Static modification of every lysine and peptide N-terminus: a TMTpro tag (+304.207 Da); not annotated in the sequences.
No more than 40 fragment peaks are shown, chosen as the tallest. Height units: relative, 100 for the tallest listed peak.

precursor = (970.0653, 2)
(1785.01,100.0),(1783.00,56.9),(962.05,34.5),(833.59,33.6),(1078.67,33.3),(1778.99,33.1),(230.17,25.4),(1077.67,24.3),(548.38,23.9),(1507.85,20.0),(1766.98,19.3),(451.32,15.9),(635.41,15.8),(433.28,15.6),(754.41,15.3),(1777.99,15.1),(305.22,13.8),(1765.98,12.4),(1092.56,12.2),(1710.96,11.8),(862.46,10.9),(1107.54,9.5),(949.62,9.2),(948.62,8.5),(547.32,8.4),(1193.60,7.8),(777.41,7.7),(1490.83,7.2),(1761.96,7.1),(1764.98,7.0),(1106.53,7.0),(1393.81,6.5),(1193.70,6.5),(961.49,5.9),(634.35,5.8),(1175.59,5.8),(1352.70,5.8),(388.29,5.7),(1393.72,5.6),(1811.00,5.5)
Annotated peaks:
451.32 → y1
833.59 → y4
948.62 → y5
1077.67 → y6
433.28 → b1
547.32 → b2
634.35 → b3
862.46 → b5
1106.53 → b7
305.22 → intact tag
949.62 → y5+i
1107.54 → b7+i
Assignment: QNSLDEDLIRK (firm, 99%)
Modified residues: only the fixed ones
Elemental formula: C71[13C]14H145N19[15N]4O27
Intensity explained: 24%
Backbone bonds with an ion: 7 of 10
From protein: Ubiquitin-like modifier-activating enzyme 1 (Uba1, Q02053)
Residues: 375-385
Taxon: Mus musculus
Precursor neutral mass: 1938.116 Da
Order not shown by the fragments: L4-D5, L8-R10

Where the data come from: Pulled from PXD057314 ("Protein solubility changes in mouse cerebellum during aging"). The sample was prepared from Mus musculus. The sample: run type: fraction series; material: cerebellum; fraction: 64. Peptides were generated by digestion with trypsin. Tandem mass spectra were obtained on Orbitrap Exploris 480 by means of HCD fragmentation.